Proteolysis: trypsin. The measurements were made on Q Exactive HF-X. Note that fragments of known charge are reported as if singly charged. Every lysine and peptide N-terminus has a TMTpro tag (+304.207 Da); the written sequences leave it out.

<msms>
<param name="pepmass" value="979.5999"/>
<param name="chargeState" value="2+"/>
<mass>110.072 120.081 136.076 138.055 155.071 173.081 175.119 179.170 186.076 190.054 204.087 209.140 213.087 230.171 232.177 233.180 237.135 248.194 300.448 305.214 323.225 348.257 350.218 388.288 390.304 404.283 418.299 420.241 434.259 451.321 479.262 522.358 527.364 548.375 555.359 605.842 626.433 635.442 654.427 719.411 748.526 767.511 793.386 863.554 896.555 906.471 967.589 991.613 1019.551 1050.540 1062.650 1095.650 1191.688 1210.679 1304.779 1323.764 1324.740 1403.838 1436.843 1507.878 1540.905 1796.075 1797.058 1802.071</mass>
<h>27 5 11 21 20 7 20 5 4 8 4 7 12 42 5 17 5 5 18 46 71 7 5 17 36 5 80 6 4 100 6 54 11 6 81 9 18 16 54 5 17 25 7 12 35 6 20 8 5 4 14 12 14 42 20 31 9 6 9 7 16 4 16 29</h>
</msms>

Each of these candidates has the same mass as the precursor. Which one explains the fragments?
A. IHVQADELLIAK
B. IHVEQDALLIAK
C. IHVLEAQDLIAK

IHVLEAQDLIAK (C). Matching b and y ions: 15 for A, 15 for B and 23 for C.

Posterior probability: 0.99
Peaks accounted for: imm(H) at 110.07 | HV-CO internal at 209.14 | HV internal at 237.14 | whole tag at 305.21 | HVL internal at 350.22 | a_1 at 390.30 | b_1 at 418.30 | y_1 at 451.32 | HVLE internal at 479.26 | y_2 at 522.36 | a_2 at 527.36 | b_2 at 555.36 | b_8++ at 605.84 | a_3 at 626.43 | y_3 at 635.44 | b_3 at 654.43 | y_4 at 748.53 | b_4 at 767.51 | y_5 at 863.55 | b_5 at 896.56 | b_6 at 967.59 | y_6 at 991.61 | y_7 at 1062.65 | b_7 at 1095.65 | y_8 at 1191.69 | b_8 at 1210.68 | y_9 at 1304.78 | b_9 at 1323.76 | y_10 at 1403.84 | b_10 at 1436.84 | b_11 at 1507.88 | y_11 at 1540.91